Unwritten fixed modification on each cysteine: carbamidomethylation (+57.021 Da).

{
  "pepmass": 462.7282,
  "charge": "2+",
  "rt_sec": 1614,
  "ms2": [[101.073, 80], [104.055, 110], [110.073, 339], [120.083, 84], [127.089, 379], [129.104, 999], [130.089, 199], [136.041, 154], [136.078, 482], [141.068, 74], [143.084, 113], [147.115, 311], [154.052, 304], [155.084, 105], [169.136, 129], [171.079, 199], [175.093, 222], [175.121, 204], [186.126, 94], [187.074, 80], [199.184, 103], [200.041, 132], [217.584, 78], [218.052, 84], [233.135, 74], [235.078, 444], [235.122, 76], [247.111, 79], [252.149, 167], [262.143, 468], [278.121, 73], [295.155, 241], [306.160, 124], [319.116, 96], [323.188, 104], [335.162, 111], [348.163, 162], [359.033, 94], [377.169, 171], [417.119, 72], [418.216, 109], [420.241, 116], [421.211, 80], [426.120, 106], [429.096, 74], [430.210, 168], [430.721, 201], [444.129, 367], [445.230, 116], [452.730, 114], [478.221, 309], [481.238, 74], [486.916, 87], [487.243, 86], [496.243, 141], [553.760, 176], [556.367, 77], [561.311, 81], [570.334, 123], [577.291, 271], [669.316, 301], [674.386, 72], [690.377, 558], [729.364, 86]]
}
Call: SM[Oxidation]LVTDDK, probability 99%
PTMs: oxidation on M2
Error: +16.0 ppm
Explained intensity: 37%
Cleavages seen: 6 of 7
Marked peaks: imm(M) (104.06); y1-H2O (129.10); y1-NH3 (130.09); y1 (147.12); b2-CH4SO (171.08); b2 (235.08); y2 (262.14); b3 (348.16); y3 (377.17); y4 (478.22); y5 (577.29); y6 (690.38)

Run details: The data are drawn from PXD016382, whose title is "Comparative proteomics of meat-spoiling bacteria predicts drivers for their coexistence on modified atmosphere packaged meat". The sample: material: bacterial cells; medium: meat simulation medium; time: exponential growth phase. Cleaved with trypsin. For these measurements the instrument was Q Exactive HF-X and fragmentation was done by HCD.